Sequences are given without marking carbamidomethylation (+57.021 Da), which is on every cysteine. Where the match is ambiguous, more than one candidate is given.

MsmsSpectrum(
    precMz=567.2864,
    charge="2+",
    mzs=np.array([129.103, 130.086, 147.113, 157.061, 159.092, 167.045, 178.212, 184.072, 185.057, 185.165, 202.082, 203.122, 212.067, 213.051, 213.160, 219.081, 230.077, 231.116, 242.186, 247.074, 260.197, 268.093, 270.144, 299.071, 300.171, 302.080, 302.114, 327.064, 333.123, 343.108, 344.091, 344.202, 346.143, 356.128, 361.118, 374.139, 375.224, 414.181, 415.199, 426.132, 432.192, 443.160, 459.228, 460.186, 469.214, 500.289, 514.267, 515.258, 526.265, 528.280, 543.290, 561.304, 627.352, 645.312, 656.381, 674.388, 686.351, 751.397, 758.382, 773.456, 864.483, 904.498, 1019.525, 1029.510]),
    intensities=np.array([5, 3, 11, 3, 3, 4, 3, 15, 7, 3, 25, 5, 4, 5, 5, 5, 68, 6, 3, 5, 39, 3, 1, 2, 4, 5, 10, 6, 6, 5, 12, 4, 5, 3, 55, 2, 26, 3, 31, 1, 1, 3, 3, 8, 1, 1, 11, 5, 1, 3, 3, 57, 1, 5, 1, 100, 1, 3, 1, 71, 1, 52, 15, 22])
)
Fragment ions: {"y1 +K": 147.11, "y2 +L": 260.20, "y3 +D": 375.22, "y4 +W": 561.30, "y5 +I": 674.39, "y6 +V": 773.46, "y7 +M": 904.50, "y8 +D": 1019.53, "b2 +ND": 230.08, "b3 +M": 361.12, "b4 +V": 460.19, "y1-18": 129.10, "y1-17": 130.09, "y2-18": 242.19, "y4-18": 543.29, "y5-18": 656.38, "b2-18": 212.07, "b2-17": 213.05, "b3-18": 343.11, "b3-17": 344.09, "b4-17": 443.16, "a2": 202.08, "a3": 333.12, "a4": 432.19, "int. VI-28": 185.17, "int. MV-28": 203.12, "int. VI": 213.16, "int. DM-28": 219.08, "int. MV": 231.12, "int. DM": 247.07, "int. IW": 300.17, "int. WD": 302.11, "int. MVI": 344.20, "int. DMV": 346.14, "int. IWD": 415.20, "int. DMVI": 459.23, "int. VIWD": 514.27, "int. IWDL": 528.28, "immonium W": 159.09}
Possible sequences:
#1 NDMVIWDLK (99%)
PTMs: none
Explained intensity: 87%
Backbone bonds with an ion: 8 of 8
Neutral mass: 1132.558 Da

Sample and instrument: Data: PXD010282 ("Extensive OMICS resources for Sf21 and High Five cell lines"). Species listed for the study: Spodoptera frugiperda and Trichoplusia ni. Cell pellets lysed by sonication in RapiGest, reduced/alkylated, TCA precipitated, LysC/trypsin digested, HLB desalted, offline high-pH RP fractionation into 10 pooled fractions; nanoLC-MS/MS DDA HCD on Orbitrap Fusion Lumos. The sample: strain: High Five; material: cells; extract: tryptic peptides, high pH reversed-phase prefractionated; method: MaxQuant Andromeda peak list, HCD FTMS. Protease used: trypsin. These are deconvoluted peaks, so an ion of higher charge, the precursor included, can appear at its 1+ m/z.